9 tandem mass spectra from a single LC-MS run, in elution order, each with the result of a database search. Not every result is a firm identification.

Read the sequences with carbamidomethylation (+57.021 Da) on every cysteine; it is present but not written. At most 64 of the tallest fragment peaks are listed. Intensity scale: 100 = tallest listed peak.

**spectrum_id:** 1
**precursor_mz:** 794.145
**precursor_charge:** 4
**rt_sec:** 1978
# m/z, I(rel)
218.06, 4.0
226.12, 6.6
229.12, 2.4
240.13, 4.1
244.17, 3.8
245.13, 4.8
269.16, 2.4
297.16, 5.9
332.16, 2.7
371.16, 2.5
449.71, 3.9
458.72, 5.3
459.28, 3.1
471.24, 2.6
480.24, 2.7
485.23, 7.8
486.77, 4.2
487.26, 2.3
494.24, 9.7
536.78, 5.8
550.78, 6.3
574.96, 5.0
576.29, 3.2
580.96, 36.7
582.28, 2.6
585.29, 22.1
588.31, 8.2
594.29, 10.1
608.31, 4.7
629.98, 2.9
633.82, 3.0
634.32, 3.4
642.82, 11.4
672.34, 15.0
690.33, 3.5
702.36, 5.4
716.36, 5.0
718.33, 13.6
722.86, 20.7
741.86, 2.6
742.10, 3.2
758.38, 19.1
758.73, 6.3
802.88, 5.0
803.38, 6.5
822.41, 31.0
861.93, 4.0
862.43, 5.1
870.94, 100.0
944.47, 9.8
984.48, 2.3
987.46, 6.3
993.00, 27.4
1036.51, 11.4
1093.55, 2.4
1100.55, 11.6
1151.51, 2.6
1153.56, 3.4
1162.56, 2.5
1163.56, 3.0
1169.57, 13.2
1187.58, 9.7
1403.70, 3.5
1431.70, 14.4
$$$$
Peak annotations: 588.31 [y6+]; 486.77 [y9++]; 608.31 [y12++]; 672.34 [y14++]; 722.86 [y15++]; 758.38 [y16++]; 822.41 [y18++]; 870.94 [y19++]; 580.96 [y19+++]; 944.47 [y20++]; 629.98 [y20+++]; 993.00 [y21++]; 1036.51 [y22++]; 229.12 [b2+]; 718.33 [b6+]; 458.72 [b8++]; 987.46 [b9+]; 494.24 [b9++]; 1100.55 [b10+]; 550.78 [b10++]; 1187.58 [b11+]; 594.29 [b11++]; 642.82 [b12++]; 1431.70 [b13+]; 716.36 [b13++]; 861.93 [y19-H2O++]; 984.48 [y21-NH3++]; 449.71 [b8-H2O++]; 485.23 [b9-H2O++]; 1169.57 [b11-H2O+]; 585.29 [b11-H2O++]; 633.82 [b12-H2O++]; 690.33 [a6+]; 1403.70 [a13+]; 226.12 [int PGA]; 245.13 [int PF]; 297.16 [int PGAA]; 332.16 [int SPF]; 634.32 [b12-H2O++ isotope]; 862.43 [y19-H2O++ isotope]
Assignment: VETHNHPTAISPFPGAATGAGGEIRDEGAVGR as its M+2 isotope, probable, 90%
Order not fixed by the main ion series: V1-E2, T3-H6, P7-T8, G15-A16, G19-A20, G21-E23, I24-D26, E27-R32

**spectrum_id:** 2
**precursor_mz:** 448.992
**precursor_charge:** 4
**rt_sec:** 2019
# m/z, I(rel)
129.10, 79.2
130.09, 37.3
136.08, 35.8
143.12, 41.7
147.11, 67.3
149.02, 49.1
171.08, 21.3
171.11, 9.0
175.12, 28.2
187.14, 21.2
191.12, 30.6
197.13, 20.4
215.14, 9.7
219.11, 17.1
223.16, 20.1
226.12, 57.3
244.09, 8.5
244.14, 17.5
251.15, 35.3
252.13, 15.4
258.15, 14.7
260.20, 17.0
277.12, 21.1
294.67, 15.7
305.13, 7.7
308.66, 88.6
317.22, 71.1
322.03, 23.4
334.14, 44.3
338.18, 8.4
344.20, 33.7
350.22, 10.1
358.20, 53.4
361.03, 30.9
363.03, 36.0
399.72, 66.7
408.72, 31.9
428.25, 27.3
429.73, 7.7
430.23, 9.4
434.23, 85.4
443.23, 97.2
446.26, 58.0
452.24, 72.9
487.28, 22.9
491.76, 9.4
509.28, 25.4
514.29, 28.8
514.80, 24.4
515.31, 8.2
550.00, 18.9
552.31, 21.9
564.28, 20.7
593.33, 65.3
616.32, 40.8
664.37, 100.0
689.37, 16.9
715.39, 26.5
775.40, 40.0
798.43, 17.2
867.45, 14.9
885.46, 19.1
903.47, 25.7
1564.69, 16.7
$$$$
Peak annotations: 147.11 [y1+]; 260.20 [y2+]; 317.22 [y3+]; 446.26 [y4+]; 593.33 [y5+]; 664.37 [y6+]; 251.15 [b2+]; 350.22 [b3+]; 487.28 [b4+]; 244.14 [b4++]; 616.32 [b5+]; 308.66 [b5++]; 715.39 [b6+]; 358.20 [b6++]; 408.72 [b7++]; 903.47 [b8+]; 452.24 [b8++]; 129.10 [y1-H2O+]; 130.09 [y1-NH3+]; 428.25 [y4-H2O+]; 775.40 [y7-NH3+]; 798.43 [b7-H2O+]; 399.72 [b7-H2O++]; 885.46 [b8-H2O+]; 443.23 [b8-H2O++]; 491.76 [b9-H2O++]; 223.16 [a2+]; 143.12 [int GL-CO]; 171.11 [int GL]; 191.12 [int AF-CO]; 219.11 [int AF]; 226.12 [int PQ]; 277.12 [int FE]; 334.14 [int FEG]
Assignment: HLVHEVTSPQAFEGLK as its M+1 isotope, confident, 99%
Order not fixed by the main ion series: H1-L2, P9-Q10

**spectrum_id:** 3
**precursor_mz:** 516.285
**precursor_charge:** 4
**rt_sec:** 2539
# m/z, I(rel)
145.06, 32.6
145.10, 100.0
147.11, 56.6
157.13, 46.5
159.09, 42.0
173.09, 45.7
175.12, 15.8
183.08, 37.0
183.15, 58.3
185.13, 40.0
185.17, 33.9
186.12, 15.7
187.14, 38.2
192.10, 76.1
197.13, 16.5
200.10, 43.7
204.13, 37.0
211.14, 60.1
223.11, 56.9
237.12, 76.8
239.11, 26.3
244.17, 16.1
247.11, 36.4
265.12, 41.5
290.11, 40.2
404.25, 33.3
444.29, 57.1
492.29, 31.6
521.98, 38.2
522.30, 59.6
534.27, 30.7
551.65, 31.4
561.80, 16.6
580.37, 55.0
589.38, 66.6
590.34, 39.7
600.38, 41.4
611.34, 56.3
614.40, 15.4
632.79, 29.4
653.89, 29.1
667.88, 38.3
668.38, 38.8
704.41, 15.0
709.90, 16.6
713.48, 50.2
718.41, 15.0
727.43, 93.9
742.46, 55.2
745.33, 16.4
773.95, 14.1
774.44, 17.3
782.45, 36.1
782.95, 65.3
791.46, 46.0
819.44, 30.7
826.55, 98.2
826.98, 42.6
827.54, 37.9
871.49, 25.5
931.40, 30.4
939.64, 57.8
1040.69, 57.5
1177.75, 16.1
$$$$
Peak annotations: 147.11 [y1+]; 600.38 [y5+]; 713.48 [y6+]; 826.55 [y7+]; 939.64 [y8+]; 1040.69 [y9+]; 1177.75 [y10+]; 589.38 [y10++]; 653.89 [y11++]; 727.43 [y12++]; 791.46 [y13++]; 826.98 [y14++]; 551.65 [y14+++]; 145.06 [b2+]; 580.37 [y10-H2O++]; 718.41 [y12-H2O++]; 782.45 [y13-H2O++]; 782.95 [y13-NH3++]; 290.11 [b3-H2O+]
Assignment: GSYTAQFEHTILIRPTVK as its M+1 isotope, confident, 99%
Protein match: Methionine aminopeptidase 2 (BJF96_g3841, A0A2J8ELI3)
Order not fixed by the main ion series: G1-S2, Y3-T4, R14-V17

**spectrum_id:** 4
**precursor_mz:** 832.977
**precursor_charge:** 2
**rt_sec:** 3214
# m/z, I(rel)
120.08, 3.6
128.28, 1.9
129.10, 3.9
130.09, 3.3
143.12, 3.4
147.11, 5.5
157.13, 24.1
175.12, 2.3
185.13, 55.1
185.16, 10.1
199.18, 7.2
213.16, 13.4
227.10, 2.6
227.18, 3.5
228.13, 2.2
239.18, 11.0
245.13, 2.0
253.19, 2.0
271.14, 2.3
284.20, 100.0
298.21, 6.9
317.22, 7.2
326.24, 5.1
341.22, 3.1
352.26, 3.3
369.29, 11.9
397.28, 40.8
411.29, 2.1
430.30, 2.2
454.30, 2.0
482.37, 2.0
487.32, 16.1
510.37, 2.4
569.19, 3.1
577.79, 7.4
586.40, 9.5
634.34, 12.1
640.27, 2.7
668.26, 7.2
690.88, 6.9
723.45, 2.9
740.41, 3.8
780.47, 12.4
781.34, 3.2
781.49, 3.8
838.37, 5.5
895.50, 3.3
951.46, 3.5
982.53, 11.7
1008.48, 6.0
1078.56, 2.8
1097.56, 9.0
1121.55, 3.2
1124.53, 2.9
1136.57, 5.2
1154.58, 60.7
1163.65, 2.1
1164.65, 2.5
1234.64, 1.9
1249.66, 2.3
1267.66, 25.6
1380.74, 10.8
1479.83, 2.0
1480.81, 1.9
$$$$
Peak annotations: 147.11 [y1+]; 317.22 [y3+]; 430.30 [y4+]; 487.32 [y5+]; 586.40 [y6+]; 723.45 [y7+]; 780.47 [y8+]; 895.50 [y9+]; 982.53 [y10+]; 1097.56 [y11+]; 1154.58 [y12+]; 577.79 [y12++]; 1267.66 [y13+]; 634.34 [y13++]; 1380.74 [y14+]; 690.88 [y14++]; 740.41 [y15++]; 185.13 [b2+]; 284.20 [b3+]; 397.28 [b4+]; 510.37 [b5+]; 1078.56 [b11+]; 1234.64 [b13+]; 129.10 [y1-H2O+]; 130.09 [y1-NH3+]; 1136.57 [y12-H2O+]; 1249.66 [y13-H2O+]; 157.13 [a2+]; 369.29 [a4+]; 482.37 [a5+]; 185.16 [int IV-CO]; 199.18 [int LI-CO]; 213.16 [int IV]; 227.18 [int LI]; 228.13 [int GLG]; 326.24 [int IVL]; 341.22 [int GLGI]
Assignment: AIVLIGDSN[+0.9840]GHVGLGIK as its M+1 isotope, probable, 90%
Protein match: Small ribosomal subunit protein uS5 (BJF96_g712, A0A2J8FMG1)
Order not fixed by the main ion series: A1-I2, G15-I16

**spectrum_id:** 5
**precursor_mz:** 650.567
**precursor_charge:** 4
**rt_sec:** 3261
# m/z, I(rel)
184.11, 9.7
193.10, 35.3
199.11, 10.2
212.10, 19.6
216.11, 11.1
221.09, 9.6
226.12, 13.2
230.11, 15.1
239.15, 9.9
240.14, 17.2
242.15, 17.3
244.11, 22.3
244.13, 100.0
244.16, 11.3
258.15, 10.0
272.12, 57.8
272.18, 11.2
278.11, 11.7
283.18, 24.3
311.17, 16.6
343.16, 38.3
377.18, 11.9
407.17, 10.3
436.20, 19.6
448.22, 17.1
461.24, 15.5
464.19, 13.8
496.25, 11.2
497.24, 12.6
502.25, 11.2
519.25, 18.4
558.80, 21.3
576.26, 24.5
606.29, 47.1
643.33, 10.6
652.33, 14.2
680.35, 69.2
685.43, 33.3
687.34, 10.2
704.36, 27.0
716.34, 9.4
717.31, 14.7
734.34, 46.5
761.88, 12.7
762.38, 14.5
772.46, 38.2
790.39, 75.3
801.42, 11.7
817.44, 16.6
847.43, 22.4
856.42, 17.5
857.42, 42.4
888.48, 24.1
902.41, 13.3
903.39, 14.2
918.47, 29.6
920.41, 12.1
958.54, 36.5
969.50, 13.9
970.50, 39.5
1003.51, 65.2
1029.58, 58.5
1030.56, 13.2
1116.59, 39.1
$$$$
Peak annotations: 461.24 [y4+]; 576.26 [y5+]; 704.36 [y6+]; 817.44 [y7+]; 888.48 [y8+]; 1003.51 [y9+]; 502.25 [y9++]; 1116.59 [y10+]; 558.80 [y10++]; 680.35 [y12++]; 761.88 [y13++]; 790.39 [y14++]; 920.41 [b8+]; 258.15 [y2-H2O+]; 687.34 [y6-NH3+]; 239.15 [b2-H2O+]; 240.14 [b2-NH3+]; 496.25 [b4-H2O+]; 497.24 [b4-NH3+]; 643.33 [b5-H2O+]; 902.41 [b8-H2O+]; 903.39 [b8-NH3+]; 272.12 [int DGV]; 278.11 [int GYG]; 464.19 [int GYGW]; 762.38 [y13++ isotope]
Assignment: QKEQFSDGVGYGWIDALKDNAEK as its M+1 isotope, confident, 99%
Protein match: asparagine synthase (glutamine-hydrolyzing) (BJF96_g2587, A0A2J8E0F2)
Order not fixed by the main ion series: Q1-G8, G12-W13, N20-K23

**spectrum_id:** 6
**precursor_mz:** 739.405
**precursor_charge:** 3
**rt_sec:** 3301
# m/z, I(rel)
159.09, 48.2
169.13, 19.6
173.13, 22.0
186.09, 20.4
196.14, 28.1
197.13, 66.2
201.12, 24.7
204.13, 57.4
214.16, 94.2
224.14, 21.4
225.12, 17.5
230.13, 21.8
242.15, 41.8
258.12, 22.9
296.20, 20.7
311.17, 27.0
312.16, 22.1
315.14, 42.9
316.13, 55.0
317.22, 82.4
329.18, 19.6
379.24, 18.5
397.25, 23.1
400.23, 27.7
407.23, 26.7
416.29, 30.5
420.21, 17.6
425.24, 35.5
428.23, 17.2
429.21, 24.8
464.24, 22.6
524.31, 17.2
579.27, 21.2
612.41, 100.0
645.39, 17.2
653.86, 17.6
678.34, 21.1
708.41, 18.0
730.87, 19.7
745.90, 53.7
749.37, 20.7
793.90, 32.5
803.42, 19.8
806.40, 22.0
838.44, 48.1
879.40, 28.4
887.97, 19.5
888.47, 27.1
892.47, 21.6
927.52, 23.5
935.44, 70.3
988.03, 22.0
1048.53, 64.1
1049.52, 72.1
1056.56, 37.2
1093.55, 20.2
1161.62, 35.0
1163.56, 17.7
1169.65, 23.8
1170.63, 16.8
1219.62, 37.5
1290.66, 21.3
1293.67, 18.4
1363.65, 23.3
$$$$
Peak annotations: 204.13 [y2+]; 317.22 [y3+]; 416.29 [y4+]; 612.41 [y6+]; 927.52 [y9+]; 1056.56 [y10+]; 1169.65 [y11+]; 653.86 [y12++]; 745.90 [y14++]; 838.44 [y16++]; 887.97 [y17++]; 988.03 [y19++]; 242.15 [b2+]; 329.18 [b3+]; 224.14 [b2-H2O+]; 225.12 [b2-NH3+]; 311.17 [b3-H2O+]; 312.16 [b3-NH3+]; 425.24 [b4-NH3+]; 524.31 [b5-NH3+]; 708.41 [b7-H2O+]; 793.90 [b15-H2O++]; 214.16 [a2+]; 169.13 [int PV-CO]; 173.13 [int LS-CO]; 186.09 [int AN]; 197.13 [int PV]; 201.12 [int LS]; 296.20 [int PVV]; 888.47 [y17++ isotope]
Assignment: QLSLVANPSHLEAEDPVVLGK, confident, 99%
Cleavage: one end was not made by the enzyme
Order not fixed by the main ion series: Q1-L2, A6-N7, P8-S9, A13-D15, P16-V17, G20-K21

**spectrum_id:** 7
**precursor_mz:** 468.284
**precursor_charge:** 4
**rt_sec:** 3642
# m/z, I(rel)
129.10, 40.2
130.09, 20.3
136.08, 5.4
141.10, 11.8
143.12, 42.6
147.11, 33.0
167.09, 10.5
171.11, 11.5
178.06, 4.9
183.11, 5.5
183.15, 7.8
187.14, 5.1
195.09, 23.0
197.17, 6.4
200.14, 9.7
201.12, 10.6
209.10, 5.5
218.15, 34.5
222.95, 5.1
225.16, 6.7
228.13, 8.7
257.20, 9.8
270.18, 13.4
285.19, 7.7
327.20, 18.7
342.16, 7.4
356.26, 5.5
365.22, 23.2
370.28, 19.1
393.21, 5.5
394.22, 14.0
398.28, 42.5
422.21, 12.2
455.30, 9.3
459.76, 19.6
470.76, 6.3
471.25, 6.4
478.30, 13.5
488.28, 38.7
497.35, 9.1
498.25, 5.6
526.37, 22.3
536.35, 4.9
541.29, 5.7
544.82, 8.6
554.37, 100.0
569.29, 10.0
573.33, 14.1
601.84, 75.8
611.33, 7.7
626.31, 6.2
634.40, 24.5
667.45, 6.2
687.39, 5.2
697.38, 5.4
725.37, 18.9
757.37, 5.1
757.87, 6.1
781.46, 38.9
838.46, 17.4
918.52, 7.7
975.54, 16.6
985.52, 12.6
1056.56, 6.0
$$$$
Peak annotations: 147.11 [y1+]; 218.15 [y2+]; 365.22 [y3+]; 183.11 [y3++]; 478.30 [y4+]; 634.40 [y6+]; 781.46 [y7+]; 918.52 [y8+]; 459.76 [y8++]; 975.54 [y9+]; 488.28 [y9++]; 544.82 [y10++]; 573.33 [y11++]; 601.84 [y12++]; 285.19 [b3+]; 398.28 [b4+]; 497.35 [b5+]; 554.37 [b6+]; 667.45 [b7+]; 129.10 [y1-H2O+]; 130.09 [y1-NH3+]; 200.14 [y2-H2O+]; 201.12 [y2-NH3+]; 536.35 [b6-H2O+]; 257.20 [a3+]; 370.28 [a4+]; 526.37 [a6+]; 143.12 [int GI-CO]; 167.09 [int GH-CO]; 171.11 [int GI]; 195.09 [int GH]; 228.13 [int GIG]; 270.18 [int VGI]; 327.20 [int GIVG]; 342.16 [int GHF]
Assignment: KVGIVGIGGIGHFGVLFAK as its M+1 isotope, confident, 99%
Order not fixed by the main ion series: K1-G3, G14-V15

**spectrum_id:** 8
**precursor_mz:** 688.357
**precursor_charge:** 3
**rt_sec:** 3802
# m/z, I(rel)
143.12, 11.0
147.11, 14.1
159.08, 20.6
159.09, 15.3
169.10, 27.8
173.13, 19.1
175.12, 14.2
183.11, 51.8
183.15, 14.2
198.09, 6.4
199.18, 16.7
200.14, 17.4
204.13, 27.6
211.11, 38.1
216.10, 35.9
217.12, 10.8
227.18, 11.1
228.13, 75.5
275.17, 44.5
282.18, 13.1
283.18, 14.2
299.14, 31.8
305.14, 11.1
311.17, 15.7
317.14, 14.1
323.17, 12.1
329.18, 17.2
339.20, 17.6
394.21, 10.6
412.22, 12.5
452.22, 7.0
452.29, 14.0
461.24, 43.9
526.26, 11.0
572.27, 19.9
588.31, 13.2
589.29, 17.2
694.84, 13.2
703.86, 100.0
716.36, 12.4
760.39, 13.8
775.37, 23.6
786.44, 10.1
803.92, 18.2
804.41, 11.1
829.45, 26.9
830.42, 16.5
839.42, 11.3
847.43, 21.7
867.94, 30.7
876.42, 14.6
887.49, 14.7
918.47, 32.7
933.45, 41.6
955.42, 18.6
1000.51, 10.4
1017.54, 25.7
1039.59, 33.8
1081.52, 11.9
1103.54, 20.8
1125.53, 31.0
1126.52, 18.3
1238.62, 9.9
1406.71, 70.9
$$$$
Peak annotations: no assignments
Assignment: not identified

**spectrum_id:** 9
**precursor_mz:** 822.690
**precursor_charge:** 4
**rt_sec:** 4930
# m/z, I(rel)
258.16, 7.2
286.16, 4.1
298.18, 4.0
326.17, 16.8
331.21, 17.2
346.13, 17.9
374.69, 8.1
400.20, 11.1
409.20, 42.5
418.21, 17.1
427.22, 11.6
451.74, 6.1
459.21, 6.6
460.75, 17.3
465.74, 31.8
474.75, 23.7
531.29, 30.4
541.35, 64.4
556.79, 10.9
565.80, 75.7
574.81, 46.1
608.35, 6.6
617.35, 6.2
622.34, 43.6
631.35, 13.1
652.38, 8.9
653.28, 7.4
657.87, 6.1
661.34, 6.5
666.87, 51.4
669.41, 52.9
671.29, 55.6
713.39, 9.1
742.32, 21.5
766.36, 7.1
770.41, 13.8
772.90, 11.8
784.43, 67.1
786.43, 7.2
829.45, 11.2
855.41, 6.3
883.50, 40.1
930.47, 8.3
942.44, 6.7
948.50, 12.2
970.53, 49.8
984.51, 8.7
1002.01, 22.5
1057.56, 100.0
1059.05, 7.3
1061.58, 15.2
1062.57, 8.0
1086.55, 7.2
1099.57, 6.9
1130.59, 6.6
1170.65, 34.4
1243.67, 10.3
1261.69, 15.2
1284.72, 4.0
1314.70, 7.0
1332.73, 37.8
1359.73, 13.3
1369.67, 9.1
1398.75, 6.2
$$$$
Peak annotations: 331.21 [y3+]; 541.35 [y5+]; 669.41 [y6+]; 784.43 [y7+]; 883.50 [y8+]; 970.53 [y9+]; 1057.56 [y10+]; 1170.65 [y11+]; 1398.75 [y13+]; 661.34 [b6+]; 374.69 [b7++]; 418.21 [b8++]; 948.50 [b9+]; 474.75 [b9++]; 1061.58 [b10+]; 531.29 [b10++]; 574.81 [b11++]; 1261.69 [b12+]; 631.35 [b12++]; 1332.73 [b13+]; 666.87 [b13++]; 772.90 [b15++]; 829.45 [b16++]; 1002.01 [b19++]; 652.38 [y6-NH3+]; 409.20 [b8-H2O++]; 930.47 [b9-H2O+]; 465.74 [b9-H2O++]; 1130.59 [b11-H2O+]; 565.80 [b11-H2O++]; 1243.67 [b12-H2O+]; 622.34 [b12-H2O++]; 1314.70 [b13-H2O+]; 657.87 [b13-H2O++]; 326.17 [int PDL]; 346.13 [int TED]; 427.22 [int PDLT]; 459.21 [int DLTE]; 671.29 [int PDLTED]
Assignment: HTATHLSSIISLAPDLTEDLLSSVDQPLGVR as its M+2 isotope, confident, 99%
Protein match: F-actin-capping protein subunit beta (BJF96_g4697, A0A366NH43)
Order not fixed by the main ion series: H1-L6, P14-D15, T17-E18, P27-L28, G29-R31

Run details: In terms of species, the sample is from Verticillium dahliae JR2. Conditions of this sample: strain: JR2; material: mycelium; medium: simulated xylem medium (liquid); time: 2 days. The proteins had been digested by trypsin. Instrument: Q Exactive HF, HCD.